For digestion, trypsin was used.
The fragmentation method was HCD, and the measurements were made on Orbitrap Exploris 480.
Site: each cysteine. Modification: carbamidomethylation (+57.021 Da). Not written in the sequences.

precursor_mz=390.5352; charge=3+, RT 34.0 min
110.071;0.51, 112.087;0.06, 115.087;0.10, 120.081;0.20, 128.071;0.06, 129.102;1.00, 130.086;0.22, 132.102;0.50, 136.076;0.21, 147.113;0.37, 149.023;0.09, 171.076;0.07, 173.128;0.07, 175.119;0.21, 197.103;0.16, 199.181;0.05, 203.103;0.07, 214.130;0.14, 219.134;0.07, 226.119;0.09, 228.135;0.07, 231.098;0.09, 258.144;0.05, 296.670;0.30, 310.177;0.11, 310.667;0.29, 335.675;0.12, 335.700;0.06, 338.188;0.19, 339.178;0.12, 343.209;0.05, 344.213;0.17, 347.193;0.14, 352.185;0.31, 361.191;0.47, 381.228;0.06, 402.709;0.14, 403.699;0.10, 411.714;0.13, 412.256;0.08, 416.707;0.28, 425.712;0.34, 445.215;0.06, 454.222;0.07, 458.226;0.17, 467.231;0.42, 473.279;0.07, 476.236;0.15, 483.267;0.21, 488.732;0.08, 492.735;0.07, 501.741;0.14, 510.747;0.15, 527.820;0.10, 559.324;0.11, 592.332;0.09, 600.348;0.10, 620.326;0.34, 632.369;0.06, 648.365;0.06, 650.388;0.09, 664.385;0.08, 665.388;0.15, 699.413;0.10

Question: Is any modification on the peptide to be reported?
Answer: None to report.

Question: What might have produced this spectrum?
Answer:
1) GRPATHTETSI, probability 99%

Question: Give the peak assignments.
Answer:
110.071 imm(H)
132.102 y1
361.191 b7++
467.231 b9-H2O++
620.326 b6
425.712 b8++
352.185 b7-H2O++
310.667 b6++
416.707 b8-H2O++
483.267 b5
197.103 b2-NH3
476.236 b9++
510.747 b10-H2O++
214.130 b2
231.098 int TE
592.332 a6
203.103 int TE-CO
219.134 y2
112.087 imm(R-NH3)

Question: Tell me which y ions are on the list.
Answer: y1 and y2.